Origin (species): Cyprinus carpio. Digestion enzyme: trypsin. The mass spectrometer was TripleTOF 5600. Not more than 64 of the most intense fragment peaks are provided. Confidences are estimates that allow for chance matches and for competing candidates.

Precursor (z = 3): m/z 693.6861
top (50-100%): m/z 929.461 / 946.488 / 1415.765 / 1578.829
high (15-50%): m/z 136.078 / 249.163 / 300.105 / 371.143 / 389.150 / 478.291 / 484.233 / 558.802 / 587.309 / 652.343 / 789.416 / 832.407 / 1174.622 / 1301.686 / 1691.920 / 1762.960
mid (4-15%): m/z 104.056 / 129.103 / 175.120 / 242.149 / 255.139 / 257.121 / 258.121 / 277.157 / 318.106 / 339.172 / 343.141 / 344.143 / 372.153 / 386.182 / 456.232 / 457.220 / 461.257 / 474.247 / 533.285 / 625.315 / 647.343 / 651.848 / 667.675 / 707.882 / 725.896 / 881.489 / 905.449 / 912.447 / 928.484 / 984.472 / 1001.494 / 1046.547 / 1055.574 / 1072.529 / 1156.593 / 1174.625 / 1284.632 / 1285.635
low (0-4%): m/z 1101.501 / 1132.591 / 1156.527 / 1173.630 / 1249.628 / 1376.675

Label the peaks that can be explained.
175.12 is y(1) | 478.29 is y(3) | 946.49 is y(8) | 558.80 is y(10)^2 | 1173.63 is y(11) | 587.31 is y(11)^2 | 1301.69 is y(12) | 707.88 is y(13)^2 | 789.42 is y(14)^2 | 881.49 is y(16)^2 | 389.15 is b(4) | 461.26 is y(3)-NH3 | 832.41 is y(7)-NH3 | 928.48 is y(8)-H2O | 929.46 is y(8)-NH3 | 1156.59 is y(11)-NH3 | 300.11 is b(3)-H2O | 371.14 is b(4)-H2O | 1284.63 is b(13)-NH3 | 242.15 is int(LQ) | 277.16 is int(LY) | 372.15 is int(ANAD) | 457.22 is int(NADR) | 136.08 is imm Y | 1285.64 is b(13)-NH3 13C

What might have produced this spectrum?
EGMALYLQGAVPANADRFR [confident]

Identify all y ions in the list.
y1, y3, y8, y10, y11, y12, y13, y14 and y16.

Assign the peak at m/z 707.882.
m/z 707.882, ion y(13)^2, the last 13 residues (LQGAVPANADRFR), charge 2+.

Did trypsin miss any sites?
The count is 1, after R17.

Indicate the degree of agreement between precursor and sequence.
Theoretical m/z = 693.6862, thus error = -0.1 ppm.